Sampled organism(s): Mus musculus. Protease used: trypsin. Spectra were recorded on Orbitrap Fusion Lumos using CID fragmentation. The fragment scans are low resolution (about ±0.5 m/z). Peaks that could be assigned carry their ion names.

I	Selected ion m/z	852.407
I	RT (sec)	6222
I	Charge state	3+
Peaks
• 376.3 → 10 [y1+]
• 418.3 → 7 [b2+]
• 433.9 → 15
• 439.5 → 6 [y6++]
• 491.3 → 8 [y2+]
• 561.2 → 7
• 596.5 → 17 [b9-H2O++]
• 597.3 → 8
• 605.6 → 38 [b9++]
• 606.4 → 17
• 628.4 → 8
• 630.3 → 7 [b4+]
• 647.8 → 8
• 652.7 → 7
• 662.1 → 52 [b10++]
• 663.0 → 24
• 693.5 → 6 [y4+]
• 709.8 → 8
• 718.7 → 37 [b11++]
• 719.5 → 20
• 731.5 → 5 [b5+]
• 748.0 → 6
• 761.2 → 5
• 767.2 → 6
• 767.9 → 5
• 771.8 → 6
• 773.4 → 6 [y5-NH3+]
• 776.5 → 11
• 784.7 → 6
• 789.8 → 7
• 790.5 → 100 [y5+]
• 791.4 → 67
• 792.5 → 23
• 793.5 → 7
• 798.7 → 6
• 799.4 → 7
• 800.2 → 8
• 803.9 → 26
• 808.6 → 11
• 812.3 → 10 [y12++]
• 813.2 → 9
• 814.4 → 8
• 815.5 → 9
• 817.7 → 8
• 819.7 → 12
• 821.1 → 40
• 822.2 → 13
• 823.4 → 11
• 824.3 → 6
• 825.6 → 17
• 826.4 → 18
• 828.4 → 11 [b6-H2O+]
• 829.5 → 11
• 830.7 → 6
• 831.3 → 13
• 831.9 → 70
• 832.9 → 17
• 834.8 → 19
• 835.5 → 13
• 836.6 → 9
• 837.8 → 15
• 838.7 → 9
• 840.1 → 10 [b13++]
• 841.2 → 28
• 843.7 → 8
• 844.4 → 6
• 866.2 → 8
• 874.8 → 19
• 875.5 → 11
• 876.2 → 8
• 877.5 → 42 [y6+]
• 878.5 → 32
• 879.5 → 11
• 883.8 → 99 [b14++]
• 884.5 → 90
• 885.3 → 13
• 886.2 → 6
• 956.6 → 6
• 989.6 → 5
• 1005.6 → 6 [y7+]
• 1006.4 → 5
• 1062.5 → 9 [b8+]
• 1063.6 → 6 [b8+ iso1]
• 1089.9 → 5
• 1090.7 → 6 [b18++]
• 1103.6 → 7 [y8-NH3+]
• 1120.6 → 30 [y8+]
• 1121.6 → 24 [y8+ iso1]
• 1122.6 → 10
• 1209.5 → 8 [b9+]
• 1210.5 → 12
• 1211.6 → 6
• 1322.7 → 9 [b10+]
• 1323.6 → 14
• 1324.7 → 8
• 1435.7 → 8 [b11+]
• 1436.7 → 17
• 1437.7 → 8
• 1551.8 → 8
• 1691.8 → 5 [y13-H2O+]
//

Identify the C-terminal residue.
Lysine [K].

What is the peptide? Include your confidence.
1) [TMT6plex]-TSPDTDSEM[Oxidation]LIDQSPSDDK[TMT6plex] | secure

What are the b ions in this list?
b2, b4, b5, b8, b9, b10, b11, b13, b14 and b18.